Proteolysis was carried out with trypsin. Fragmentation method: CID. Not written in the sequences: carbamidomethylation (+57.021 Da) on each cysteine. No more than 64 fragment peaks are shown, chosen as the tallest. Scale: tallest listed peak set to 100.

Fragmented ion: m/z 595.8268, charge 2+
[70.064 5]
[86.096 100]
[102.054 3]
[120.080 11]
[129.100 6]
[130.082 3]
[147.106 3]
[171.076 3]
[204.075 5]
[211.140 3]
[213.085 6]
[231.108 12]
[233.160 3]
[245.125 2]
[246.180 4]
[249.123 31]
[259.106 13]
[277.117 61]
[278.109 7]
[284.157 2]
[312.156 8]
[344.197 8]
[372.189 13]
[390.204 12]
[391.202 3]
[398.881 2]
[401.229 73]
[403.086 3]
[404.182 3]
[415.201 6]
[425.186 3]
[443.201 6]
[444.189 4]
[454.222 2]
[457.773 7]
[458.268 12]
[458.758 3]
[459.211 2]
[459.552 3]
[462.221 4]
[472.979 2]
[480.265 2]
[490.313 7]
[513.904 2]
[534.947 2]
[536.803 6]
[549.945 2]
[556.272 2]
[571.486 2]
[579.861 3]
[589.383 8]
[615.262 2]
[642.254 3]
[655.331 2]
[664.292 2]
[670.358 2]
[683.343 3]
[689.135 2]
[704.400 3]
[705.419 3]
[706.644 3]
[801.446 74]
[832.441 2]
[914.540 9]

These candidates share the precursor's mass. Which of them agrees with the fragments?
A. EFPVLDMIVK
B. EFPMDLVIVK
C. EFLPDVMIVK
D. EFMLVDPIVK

C
Count of matched b and y ions: 5 for A, 4 for B, 10 for C and 4 for D.

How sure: confident, 99%
Assignments:
  86.096 immonium L/I
  801.446 y7
  401.229 y7++
  277.117 b2
  249.123 a2
  259.106 b2-H2O
  372.189 b3-H2O
  390.204 b3
  120.080 immonium F
  914.540 y8
  344.197 y6-NH3++
  312.156 PDV internal
  589.383 y5
  490.313 y4
  457.773 y8++
  213.085 PD internal
  70.064 immonium P
  246.180 y2
  704.400 y6
  102.054 a1
  683.343 b6-H2O